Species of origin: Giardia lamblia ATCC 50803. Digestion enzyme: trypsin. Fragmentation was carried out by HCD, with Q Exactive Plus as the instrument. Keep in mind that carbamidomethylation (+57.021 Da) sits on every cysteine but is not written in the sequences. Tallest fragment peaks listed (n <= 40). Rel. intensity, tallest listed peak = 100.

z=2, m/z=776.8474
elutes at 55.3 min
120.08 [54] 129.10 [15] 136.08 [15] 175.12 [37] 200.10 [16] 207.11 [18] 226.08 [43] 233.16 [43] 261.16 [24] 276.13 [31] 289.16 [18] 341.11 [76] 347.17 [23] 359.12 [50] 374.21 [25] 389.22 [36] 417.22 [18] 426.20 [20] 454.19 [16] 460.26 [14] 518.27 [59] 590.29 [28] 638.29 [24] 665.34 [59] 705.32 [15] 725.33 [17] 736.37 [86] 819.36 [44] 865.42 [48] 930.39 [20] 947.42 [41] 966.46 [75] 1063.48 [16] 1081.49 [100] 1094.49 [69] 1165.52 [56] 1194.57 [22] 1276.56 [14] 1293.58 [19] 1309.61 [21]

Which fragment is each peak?
y1 at 175.12; y2 at 289.16; y3 at 417.22; y4 at 518.27; y5 at 665.34; y6 at 736.37; y7 at 865.42; y8 at 966.46; y9 at 1081.49; y10 at 1194.57; y11 at 1309.61; b3 at 359.12; y9-H2O at 1063.48; b2-H2O at 226.08; b3-H2O at 341.11; b4-H2O at 454.19; imm(F) at 120.08

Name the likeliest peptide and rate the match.
ENDLDTEAFTQNR
Estimated probability: 0.99